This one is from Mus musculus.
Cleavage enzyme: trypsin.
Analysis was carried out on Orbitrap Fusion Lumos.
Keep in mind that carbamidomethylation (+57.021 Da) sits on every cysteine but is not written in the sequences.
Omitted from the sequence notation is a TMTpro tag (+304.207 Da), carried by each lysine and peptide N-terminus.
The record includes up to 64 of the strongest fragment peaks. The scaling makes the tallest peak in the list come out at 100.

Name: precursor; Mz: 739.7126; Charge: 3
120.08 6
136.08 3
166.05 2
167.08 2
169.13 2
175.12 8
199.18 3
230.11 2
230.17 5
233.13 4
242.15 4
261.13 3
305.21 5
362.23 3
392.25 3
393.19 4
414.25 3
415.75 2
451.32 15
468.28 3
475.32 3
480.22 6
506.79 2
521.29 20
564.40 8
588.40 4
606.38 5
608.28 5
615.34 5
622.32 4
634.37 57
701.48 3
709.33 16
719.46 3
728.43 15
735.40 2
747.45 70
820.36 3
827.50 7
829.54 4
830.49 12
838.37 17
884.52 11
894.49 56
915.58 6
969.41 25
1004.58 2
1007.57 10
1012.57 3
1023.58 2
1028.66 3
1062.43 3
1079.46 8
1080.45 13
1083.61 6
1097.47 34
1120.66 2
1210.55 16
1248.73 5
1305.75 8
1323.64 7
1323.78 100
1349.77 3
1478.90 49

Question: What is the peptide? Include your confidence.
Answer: SELLM(+15.99)IIQMETQSSMR
ID confidence: confident

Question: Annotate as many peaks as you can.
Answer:
175.12,y1
230.11,internal TQ
233.13,internal LM(+15.99)-CO
242.15,internal IQ
261.13,internal LM(+15.99)
305.21,whole tag
392.25,b1
393.19,y3
480.22,y4
521.29,b2
606.38,a3
608.28,y5
634.37,b3
709.33,y6
719.46,a4
747.45,b4
820.36,y7-H2O
830.49,b5-CH4SO
838.37,y7
894.49,b5
969.41,y8
1007.57,b6
1079.46,y9-H2O
1080.45,y9-NH3
1097.47,y9
1120.66,b7
1210.55,y10
1323.64,y11
Apparently also in the isolation window: YFLVGAGAIGCELLK, 3+, precursor 740.43. Ions: y1 451.32, y2 564.40, b2 615.34, b3 728.43, b4 827.50, b5 884.52, b7 1012.57, y6 1023.58, b8 1083.61